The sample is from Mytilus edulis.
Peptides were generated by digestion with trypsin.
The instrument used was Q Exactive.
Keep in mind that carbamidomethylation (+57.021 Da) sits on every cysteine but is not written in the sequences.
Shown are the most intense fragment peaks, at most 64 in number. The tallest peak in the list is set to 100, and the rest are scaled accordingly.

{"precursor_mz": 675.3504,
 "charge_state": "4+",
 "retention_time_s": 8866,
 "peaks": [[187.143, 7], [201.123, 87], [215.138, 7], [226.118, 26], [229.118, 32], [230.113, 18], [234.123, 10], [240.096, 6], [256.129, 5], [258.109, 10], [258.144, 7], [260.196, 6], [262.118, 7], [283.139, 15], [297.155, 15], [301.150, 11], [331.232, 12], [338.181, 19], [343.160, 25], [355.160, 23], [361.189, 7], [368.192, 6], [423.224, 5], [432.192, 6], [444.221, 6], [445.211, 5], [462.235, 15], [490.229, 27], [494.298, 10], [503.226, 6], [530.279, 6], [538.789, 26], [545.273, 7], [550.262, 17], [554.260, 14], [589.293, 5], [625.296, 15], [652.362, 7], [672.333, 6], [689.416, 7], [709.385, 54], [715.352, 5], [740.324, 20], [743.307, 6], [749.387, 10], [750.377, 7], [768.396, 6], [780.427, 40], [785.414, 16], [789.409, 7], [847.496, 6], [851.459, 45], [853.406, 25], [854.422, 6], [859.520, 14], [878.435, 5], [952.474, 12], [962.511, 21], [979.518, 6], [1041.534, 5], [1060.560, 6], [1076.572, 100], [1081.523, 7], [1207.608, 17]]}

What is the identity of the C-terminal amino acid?
It is lysine (K).

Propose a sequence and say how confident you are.
DLNFVTISSTLATQMPQAAGSAYALK
Conf.: high, 99%

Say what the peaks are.
* 187.143 = internal TI-CO
* 201.123 = a2
* 215.138 = internal TI
* 226.118 = internal PQ
* 229.118 = b2
* 230.113 = internal TQ
* 234.123 = internal NF-CO
* 260.196 = y2
* 262.118 = internal NF
* 283.139 = internal ATQ-H2O
* 297.155 = internal PQA
* 301.150 = internal ATQ
* 331.232 = y3
* 343.160 = b3
* 361.189 = internal NFV
* 368.192 = internal PQAA
* 432.192 = internal ATQM
* 462.235 = a4
* 490.229 = b4
* 494.298 = y4
* 530.279 = y11-NH3^2+
* 538.789 = y11^2+
* 589.293 = b5
* 652.362 = y6
* 672.333 = b6-H2O
* 709.385 = y7
* 780.427 = y8
* 785.414 = b7-H2O
* 851.459 = y9
* 979.518 = y10
* 1076.572 = y11
* 1207.608 = y12

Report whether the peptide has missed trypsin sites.
Missed sites: 0.

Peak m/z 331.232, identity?
mz=331.232; ion=y3; description=the last 3 residues (ALK), charge 1+

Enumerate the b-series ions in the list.
b2, b3, b4 and b5.

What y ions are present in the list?
y2, y3, y4, y6, y7, y8, y9, y10, y11 and y12.